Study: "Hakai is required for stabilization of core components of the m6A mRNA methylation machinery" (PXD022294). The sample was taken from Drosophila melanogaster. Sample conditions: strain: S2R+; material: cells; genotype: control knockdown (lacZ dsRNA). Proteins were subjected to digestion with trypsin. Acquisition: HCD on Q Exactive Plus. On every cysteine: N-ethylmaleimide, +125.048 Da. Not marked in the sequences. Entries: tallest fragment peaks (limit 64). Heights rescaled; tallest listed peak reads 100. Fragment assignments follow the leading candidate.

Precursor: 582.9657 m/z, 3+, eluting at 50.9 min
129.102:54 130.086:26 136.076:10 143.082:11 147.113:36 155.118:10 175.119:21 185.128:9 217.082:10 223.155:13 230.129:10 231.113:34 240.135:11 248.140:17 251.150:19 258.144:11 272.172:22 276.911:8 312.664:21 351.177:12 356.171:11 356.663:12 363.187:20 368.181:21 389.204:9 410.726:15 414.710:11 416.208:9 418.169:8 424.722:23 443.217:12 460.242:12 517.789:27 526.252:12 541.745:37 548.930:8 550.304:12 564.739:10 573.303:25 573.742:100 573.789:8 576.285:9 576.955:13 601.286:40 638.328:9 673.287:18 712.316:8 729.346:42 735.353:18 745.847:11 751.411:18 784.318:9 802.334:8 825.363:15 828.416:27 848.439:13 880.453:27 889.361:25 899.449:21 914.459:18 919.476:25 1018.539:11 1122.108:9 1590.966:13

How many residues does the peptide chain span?
16 residues long.

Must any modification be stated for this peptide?
Modifications to report: none.

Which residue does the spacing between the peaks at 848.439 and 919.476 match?
Gap of 71.037 observed, consistent with residue mass 71.037 for alanine (A).

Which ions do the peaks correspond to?
b2 = 143.082, y1 = 175.119, b5-H2O++ = 231.113, b4 = 351.177, y6-H2O++ = 356.171, y6-NH3++ = 356.663, b7++ = 368.181, y7++ = 414.710, b8-NH3++ = 416.208, b8++ = 424.722, y3 = 443.217, b9++ = 460.242, parent-H2O+++ = 576.955, y5 = 601.286, y6-NH3 = 712.316, y6 = 729.346, b7 = 735.353, y7 = 828.416, b8 = 848.439, y8 = 899.449, b9 = 919.476, b10 = 1018.539

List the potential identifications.
AAAHQQQLAVQSAHMR - very high
Probably mixed in: QFSEM(ox)YSEK, charge 2, m/z 582.75; its peaks: y1 = 147.113, y3 = 363.187, y4 = 526.252, y5 = 673.287, y6 = 802.334, y7 = 889.361